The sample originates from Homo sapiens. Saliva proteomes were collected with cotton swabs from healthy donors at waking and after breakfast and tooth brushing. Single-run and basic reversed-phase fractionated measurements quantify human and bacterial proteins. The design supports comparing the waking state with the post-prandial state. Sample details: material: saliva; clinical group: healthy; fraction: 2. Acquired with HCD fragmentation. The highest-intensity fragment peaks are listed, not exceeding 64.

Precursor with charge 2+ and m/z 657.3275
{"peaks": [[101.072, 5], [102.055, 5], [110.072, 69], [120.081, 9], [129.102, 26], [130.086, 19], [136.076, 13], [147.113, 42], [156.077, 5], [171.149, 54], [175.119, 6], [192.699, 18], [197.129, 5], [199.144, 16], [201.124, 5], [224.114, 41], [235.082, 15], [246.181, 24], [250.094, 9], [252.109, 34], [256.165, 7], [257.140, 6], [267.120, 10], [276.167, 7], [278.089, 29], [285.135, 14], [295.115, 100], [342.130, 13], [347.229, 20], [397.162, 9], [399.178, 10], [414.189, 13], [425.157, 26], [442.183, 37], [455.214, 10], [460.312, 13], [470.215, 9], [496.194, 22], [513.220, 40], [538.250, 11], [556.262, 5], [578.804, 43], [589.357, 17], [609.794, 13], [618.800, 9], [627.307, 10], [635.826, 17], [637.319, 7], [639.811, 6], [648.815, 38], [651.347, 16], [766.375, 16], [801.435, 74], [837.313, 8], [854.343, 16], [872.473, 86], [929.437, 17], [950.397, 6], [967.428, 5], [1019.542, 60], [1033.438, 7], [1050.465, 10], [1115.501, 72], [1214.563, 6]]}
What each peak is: {"147.113": "y1", "246.181": "y2", "347.229": "y3", "460.312": "y4", "589.357": "y5", "801.435": "y7", "872.473": "y8", "1019.542": "y9", "578.804": "y10++", "295.115": "b2", "442.183": "b3", "513.220": "b4", "854.343": "b7", "967.428": "b8", "129.102": "y1-H2O", "130.086": "y1-NH3", "278.089": "b2-NH3", "425.157": "b3-NH3", "496.194": "b4-NH3", "837.313": "b7-NH3", "950.397": "b8-NH3", "1050.465": "b9-H2O", "267.120": "a2", "414.189": "a3", "648.815": "parent-NH3++", "201.124": "internal-TV", "257.140": "internal-HF-CO", "285.135": "internal-HF", "342.130": "internal-PDE", "455.214": "internal-PDEL", "556.262": "internal-PDELT", "102.055": "imm E", "110.072": "imm H", "120.081": "imm F"}
Proposed peptides:
- [Carbamyl]-NHFAPDELTVK (very high)
Modifications: carbamylation on the N-terminus
Chemical formula: C58H88N16O19
Theoretical neutral mass: 1312.6412 Da
Mass error: -0.5 ppm
Share of listed intensity explained: 66%
Protein match: Heat shock protein beta-1 (HSPB1, P04792)
Measured neutral mass: 1312.640 Da
Order not shown by the fragments: P5-D6